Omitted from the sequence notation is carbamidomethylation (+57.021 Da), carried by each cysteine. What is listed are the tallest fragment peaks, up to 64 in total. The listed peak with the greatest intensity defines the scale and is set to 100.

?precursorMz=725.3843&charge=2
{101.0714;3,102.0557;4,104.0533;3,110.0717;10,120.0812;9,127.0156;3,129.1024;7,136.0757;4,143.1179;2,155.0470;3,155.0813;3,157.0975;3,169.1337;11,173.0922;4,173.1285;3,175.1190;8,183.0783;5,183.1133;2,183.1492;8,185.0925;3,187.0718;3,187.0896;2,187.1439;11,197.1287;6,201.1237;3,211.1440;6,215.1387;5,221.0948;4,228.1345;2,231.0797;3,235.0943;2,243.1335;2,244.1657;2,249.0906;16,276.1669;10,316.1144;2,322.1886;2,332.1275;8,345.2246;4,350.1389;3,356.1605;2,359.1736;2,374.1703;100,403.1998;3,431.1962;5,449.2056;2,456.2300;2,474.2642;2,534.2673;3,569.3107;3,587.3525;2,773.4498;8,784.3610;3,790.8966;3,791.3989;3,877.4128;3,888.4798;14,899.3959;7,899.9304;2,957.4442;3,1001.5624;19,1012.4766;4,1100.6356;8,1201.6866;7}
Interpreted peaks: 102.0557 is imm E, 104.0533 is imm M, 175.1190 is y1, 185.0925 is b2-64, 221.0948 is a2, 231.0797 is b2-18, 249.0906 is b2, 332.1275 is b3-18, 345.2246 is y3, 350.1389 is b3, 431.1962 is b4-18, 449.2056 is b4, 474.2642 is y4, 587.3525 is y5, 773.4498 is y7, 888.4798 is y8, 1001.5624 is y9, 1100.6356 is y10, 1201.6866 is y11
Best hit: M[Oxidation]TTVIDSVLEGLR
P(correct): 99%
Other candidates: -
Elemental formula: C61H108N16O22S; Calculated monoisotopic mass: 1448.7545 Da; Error: -0.3 ppm; Protein's organism: Myxococcus xanthus

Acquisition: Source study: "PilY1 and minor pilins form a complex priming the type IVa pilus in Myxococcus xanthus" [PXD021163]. The analysed material came from Myxococcus xanthus DK 1622. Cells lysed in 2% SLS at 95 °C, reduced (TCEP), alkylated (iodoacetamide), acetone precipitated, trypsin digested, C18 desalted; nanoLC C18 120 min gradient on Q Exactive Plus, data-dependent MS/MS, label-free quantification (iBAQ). Conditions of this sample: strain: DK1622 derivative. Enzymatic digestion was performed using trypsin.